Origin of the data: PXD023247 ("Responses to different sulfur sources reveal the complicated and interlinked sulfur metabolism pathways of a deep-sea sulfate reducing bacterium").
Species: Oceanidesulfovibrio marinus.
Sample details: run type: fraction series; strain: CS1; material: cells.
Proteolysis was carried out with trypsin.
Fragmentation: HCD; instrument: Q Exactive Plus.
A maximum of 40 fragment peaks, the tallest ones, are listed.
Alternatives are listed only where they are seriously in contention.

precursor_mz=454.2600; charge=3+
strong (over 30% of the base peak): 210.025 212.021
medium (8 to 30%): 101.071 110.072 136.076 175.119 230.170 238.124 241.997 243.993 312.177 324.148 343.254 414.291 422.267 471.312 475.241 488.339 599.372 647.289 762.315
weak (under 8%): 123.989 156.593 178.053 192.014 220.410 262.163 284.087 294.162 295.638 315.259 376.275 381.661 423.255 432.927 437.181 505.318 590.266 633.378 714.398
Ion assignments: 101.071: Imm-Q | 110.072: Imm-H | 230.170: intact tag | 376.275: y1 | 432.927: precursor-64^3 | 505.318: y2 | 633.378: y3
Sequence: [+229.1629]-M[+15.9949]THLQEK[+229.1629]
Assignment confidence: 90%
Mods: a TMT 6/10/11-plex tag on the N-terminus, oxidation on M1 and a TMT 6/10/11-plex tag on K7; Elemental formula: C53[13C]8H103N13[15N]2O17S; Theoretical neutral mass: 1359.7586 Da; Precursor mass error: -0.3 ppm; Matched intensity: 9%; Backbone bonds with an ion: 3 of 6; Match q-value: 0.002; Precursor neutral mass: 1359.758 Da; Order not shown by the fragments: M1-L4
Apparently also in the isolation window: [+229.1629]-IAGQDGDYHR [z=3] - 175.119: y1 | 312.177: y2 | 414.291: b2 | 471.312: b3 | 475.241: y3 | 590.266: y4 | 599.372: b4 | 647.289: y5 | 714.398: b5 | 762.315: y6